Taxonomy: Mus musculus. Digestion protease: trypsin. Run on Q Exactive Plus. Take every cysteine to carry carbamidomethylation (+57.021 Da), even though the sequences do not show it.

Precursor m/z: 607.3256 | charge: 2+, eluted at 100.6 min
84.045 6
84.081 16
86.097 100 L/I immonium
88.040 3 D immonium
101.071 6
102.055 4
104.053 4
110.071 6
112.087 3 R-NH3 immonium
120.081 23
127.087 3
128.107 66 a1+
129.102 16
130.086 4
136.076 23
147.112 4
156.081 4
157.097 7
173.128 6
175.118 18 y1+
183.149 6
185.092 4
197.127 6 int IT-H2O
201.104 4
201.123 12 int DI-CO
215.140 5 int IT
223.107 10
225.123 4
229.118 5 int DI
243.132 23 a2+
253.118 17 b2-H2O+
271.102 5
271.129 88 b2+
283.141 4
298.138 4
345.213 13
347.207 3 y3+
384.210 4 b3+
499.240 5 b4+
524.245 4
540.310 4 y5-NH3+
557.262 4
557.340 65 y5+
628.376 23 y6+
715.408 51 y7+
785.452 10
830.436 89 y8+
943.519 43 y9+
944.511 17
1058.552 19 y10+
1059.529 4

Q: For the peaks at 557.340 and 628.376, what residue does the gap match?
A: Observed 71.036, residue mass 71.037, matched to alanine (A).

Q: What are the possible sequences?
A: (ac)-LDIDSAPITAR (85%) or anything else (15%)